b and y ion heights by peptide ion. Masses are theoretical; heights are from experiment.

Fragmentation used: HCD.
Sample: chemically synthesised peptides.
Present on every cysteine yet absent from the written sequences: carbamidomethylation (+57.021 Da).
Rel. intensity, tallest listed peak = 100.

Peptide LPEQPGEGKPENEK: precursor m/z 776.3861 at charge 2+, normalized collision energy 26
	1084.527 100% = y10
	719.844 87% = y13++
	468.245 52% = b4
	616.294 35% = y5
	936.479 18% = b9
	671.318 17% = y12++
	801.410 13% = y7
	340.187 12% = b3
	542.767 11% = y10++
	606.796 10% = y11++
	703.333 10% = b13++
	751.362 10% = b7
	987.474 8% = y9
	211.144 8% = b2
	1341.628 7% = y12
	390.198 6% = y3
	1162.574 3% = b11
	930.453 3% = y8
	1212.585 2% = y11
	147.113 2% = y1
	276.155 2% = y2
	565.298 2% = b5

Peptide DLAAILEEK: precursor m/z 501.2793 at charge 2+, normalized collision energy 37
	229.118 100% = b2
	773.440 54% = y7
	518.282 52% = y4
	276.155 42% = y2
	300.155 35% = b3
	702.403 34% = y6
	631.366 26% = y5
	405.198 25% = y3
	147.113 16% = y1
	371.193 9% = b4
	316.187 1% = y5++
	484.277 1% = b5

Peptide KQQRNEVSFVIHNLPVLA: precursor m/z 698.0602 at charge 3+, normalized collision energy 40
	608.825 100% = b10++
	790.918 57% = b13++
	559.291 55% = b9++
	203.139 53% = y2
	665.367 52% = b11++
	733.897 35% = b12++
	1329.727 24% = b11
	1216.643 23% = b10
	847.460 18% = b14++
	485.757 15% = b8++
	784.406 12% = b6
	392.707 10% = b6++
	442.241 10% = b7++
	1117.575 10% = b9
	399.260 8% = y4
	883.474 7% = b7
	655.363 5% = b5

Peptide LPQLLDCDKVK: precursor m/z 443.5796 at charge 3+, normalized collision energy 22
	608.324 100% = y10++
	559.797 21% = y9++
	495.768 8% = y8++
	325.171 6% = y5++
	211.144 6% = b2
	452.287 6% = b4
	439.226 5% = y7++
	764.361 5% = y6
	339.203 4% = b3
	147.113 4% = y1
	382.684 4% = y6++
	649.334 3% = y5
	680.398 3% = b6
	877.445 3% = y7
	591.813 2% = b10++
	489.303 2% = y4
	990.529 2% = y8
	187.642 2% = y3++
	374.276 2% = y3
	565.371 1% = b5
	246.181 1% = y2
	955.455 1% = b8
	542.279 1% = b9++
	1118.587 1% = y9
	840.428 1% = b7

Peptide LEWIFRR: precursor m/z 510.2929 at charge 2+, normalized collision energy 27
	389.230 100% = y5++
	175.119 29% = y1
	845.467 23% = b6
	243.134 21% = b2
	429.213 12% = b3
	453.751 11% = y6++
	777.452 9% = y5
	478.288 9% = y3
	591.373 8% = y4
	542.297 3% = b4
	296.190 2% = y4++
	331.220 2% = y2
	906.494 1% = y6

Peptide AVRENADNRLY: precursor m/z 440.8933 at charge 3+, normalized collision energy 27
	565.309 100% = y4
	680.336 94% = y5
	575.784 90% = y9++
	570.299 89% = b5
	182.081 55% = y1
	625.318 46% = y10++
	513.757 44% = b9++
	641.337 16% = b6
	171.113 13% = b2
	751.373 13% = y6
	321.172 12% = b6++
	451.266 12% = y3
	285.653 10% = b5++
	378.685 9% = b7++
	456.257 6% = b4

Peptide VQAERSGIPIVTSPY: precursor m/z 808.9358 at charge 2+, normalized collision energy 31
	279.134 100% = y2
	841.453 35% = b8
	1338.738 23% = b13
	366.166 16% = y3
	1150.658 14% = b11
	469.756 14% = b9++
	1051.589 13% = b10
	1251.706 8% = b12
	526.298 7% = b10++
	776.419 4% = y7
	228.134 4% = b2
	575.833 3% = b11++
	182.081 2% = y1
	728.369 2% = b7
	626.356 2% = b12++
	421.230 2% = b8++
	584.315 1% = b5
	1389.737 1% = y13
	467.214 1% = y4
	566.282 1% = y5
	938.505 1% = b9
	299.171 1% = b3
	671.347 1% = b6
	669.872 1% = b13++
	595.332 1% = y11++
	1189.658 1% = y11
	428.214 1% = b4
	364.688 1% = b7++